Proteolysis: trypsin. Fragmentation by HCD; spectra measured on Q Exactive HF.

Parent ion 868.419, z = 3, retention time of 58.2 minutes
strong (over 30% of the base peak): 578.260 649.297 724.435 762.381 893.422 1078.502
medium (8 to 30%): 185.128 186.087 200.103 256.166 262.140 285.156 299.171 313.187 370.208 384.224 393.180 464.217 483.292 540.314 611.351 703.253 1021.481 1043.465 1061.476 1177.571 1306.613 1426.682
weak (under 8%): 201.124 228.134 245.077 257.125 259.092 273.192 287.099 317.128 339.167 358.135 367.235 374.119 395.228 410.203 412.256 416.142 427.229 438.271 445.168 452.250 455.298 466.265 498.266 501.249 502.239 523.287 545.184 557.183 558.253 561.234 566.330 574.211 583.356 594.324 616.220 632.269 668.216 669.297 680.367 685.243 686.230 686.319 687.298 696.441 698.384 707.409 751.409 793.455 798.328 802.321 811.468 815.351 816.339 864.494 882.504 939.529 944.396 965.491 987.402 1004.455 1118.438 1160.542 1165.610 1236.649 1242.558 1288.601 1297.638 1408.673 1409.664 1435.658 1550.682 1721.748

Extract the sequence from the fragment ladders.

The neutral mass is 2602.235 Da for the 3+ precursor at m/z 868.419.

Take water plus a proton (19.018) as the start and read the y series from the C-terminus:
y2 262.140: +243.122 = a gap (could be D + K, or R + S, in either order)
y3 393.180: +131.040 = M
y4 464.217: +71.037 = A
y5 578.260: +114.043 = N
y6 649.297: +71.037 = A
y7 762.381: +113.084 = L/I
y8 893.422: +131.041 = M
y9 1021.481: +128.059 = Q
y10 1078.502: +57.021 = G
y11 1177.571: +99.069 = V
y12 1306.613: +129.042 = E
y13 1435.658: +129.045 = E
y14 1550.682: +115.024 = D
y16 1721.748: +171.066 = a gap (could be G + N, in either order)
Remainder from the last y ion to MH+: 881.49 = an open gap

b ladder (N-terminus first), start = proton (1.007):
b2 185.128: +184.121 = a gap (could be A + L/I, in either order)
b3 256.166: +71.038 = A
b4 384.224: +128.058 = Q
b5 483.292: +99.068 = V
b6 540.314: +57.022 = G
b7 611.351: +71.037 = A
b8 724.435: +113.084 = L/I
b9 811.468: +87.033 = S
b10 882.504: +71.036 = A
b11 939.529: +57.025 = G
b? 1297.638: +358.109 = an open gap
b? 1426.682: +129.044 = E

Given the precursor mass, the b ion at 939.529 and the y ion at 1550.682 break bonds that are 114.04 apart: N

Result: [gap 184.121]AQVGALSAGNDEEVGQMLANAM[gap 243.122], incomplete where a mass is shown. Mass does not tell L from I, so L stands for either.

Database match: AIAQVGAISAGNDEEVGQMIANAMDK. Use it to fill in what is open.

184.121 Da is AI, whose residues add up to 184.121.
243.122 Da is DK, whose residues add up to 243.122.
Calculated mass 2602.237 Da; observed 2602.235 Da.

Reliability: 99%
Fragment matches:
b2: 185.128
int. GQ: 186.087
int. AQ: 200.103
int. IS: 201.124
int. QV: 228.134
int. DE: 245.077
b3: 256.166
int. ANA: 257.125
int. EE: 259.092
y2: 262.140
int. QVG: 285.156
int. GND: 287.099
int. AQV: 299.171
int. IAQ: 313.187
int. GQM: 317.128
int. AGND: 358.135
int. IANA: 370.208
int. DEE: 374.119
b4: 384.224
y3: 393.180
int. IAQV: 412.256
int. GNDE: 416.142
a5: 455.298
y4: 464.217
b5-NH3: 466.265
b5: 483.292
y9-H2O 2+: 502.239
b6-NH3: 523.287
b6: 540.314
y5-NH3: 561.234
y5: 578.260
a7: 583.356
b7-NH3: 594.324
b7: 611.351
y6-NH3: 632.269
y6: 649.297
a8: 696.441
b8-NH3: 707.409
b8: 724.435
y7: 762.381
b9-H2O: 793.455
b9: 811.468
b10-H2O: 864.494
b10: 882.504
y8: 893.422
b11: 939.529
y9-NH3: 1004.455
y9: 1021.481
y10-NH3: 1061.476
y10: 1078.502
y11-NH3: 1160.542
y11: 1177.571
y12-H2O: 1288.601
b14: 1297.638
y12: 1306.613
b15-H2O: 1408.673
b15-NH3: 1409.664
b15: 1426.682
y13: 1435.658
y14: 1550.682
y16: 1721.748